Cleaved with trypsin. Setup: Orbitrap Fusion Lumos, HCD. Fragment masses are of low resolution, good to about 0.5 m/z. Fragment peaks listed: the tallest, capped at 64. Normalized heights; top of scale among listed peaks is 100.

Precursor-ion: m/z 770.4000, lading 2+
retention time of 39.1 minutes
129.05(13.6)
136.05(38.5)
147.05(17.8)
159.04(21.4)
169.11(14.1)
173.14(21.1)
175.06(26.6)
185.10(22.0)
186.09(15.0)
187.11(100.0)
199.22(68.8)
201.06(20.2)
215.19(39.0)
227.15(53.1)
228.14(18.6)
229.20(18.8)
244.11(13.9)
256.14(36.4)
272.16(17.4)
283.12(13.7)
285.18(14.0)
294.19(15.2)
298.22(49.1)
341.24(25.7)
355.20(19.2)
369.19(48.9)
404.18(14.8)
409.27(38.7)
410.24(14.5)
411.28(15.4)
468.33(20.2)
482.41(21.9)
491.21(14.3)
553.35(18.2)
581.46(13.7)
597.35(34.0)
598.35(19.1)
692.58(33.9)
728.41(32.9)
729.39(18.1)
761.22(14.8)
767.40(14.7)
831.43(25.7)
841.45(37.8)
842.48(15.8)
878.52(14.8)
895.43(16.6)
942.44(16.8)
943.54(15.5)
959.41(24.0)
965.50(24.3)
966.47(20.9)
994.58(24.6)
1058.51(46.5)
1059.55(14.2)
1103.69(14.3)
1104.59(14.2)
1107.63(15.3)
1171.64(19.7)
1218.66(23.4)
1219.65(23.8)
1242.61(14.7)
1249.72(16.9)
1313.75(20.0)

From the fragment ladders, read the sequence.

Precursor: m/z 770.4000; charge: 2+; neutral mass: 1538.785 Da.

y ladder, read from the C-terminal end, beginning with water plus a proton (19.018):
y1 147.05: +128.03 = K/Q
y2 294.19: +147.14 = tentatively F, or M(+15.99)
y4 553.35: +259.16 = possibly C + R, or K/Q + M (order not shown)
y6 831.43: +278.08 = possibly D + Y, or F + M, or M + M(+15.99) (order not shown)
y7 959.41: +127.98 = K/Q
y8 1058.51: +99.10 = V
y9 1171.64: +113.13 = L/I
y10 1242.61: +70.97 = A
y11 1313.75: +71.14 = A
Between the last y ion and the whole peptide (MH+): 226.04 = possibly E + P, or L/I + L/I (order not shown)

b ions in order from the N-terminus, measured from a proton (1.007):
b2 227.15: +226.14 = possibly E + P, or L/I + L/I (order not shown)
b3 298.22: +71.07 = A
b4 369.19: +70.97 = A
b5 482.41: +113.22 = L/I
b6 581.46: +99.05 = V

Together the steps give <gap 226.14>AALV(K/Q)<gap 278.08><gap 259.16><gap 147.14>(K/Q), with each open stretch written as its mass. Mass does not tell L from I, so L stands for either.

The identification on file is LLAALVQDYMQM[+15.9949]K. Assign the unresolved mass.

The gap of 226.14 is LL, calculated 226.168.
The gap of 278.08 is DY, calculated 278.090.
The gap of 259.16 is MQ, calculated 259.099.
The gap of 147.14 is M[+15.9949], calculated 147.035.
The peptide's calculated mass is 1538.784 Da.

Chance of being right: 95%
Interpreted peaks:
199.22 a2
227.15 b2
298.22 b3
369.19 b4
1058.51 y8
136.05 immonium Y
831.43 y6
341.24 a4
959.41 y7
1218.66 a11
482.41 b5
1313.75 y11
1171.64 y9
553.35 y4
147.05 y1
294.19 y2
404.18 y3-H2O
1242.61 y10
1059.55 y8 M+1
581.46 b6
129.05 y1-H2O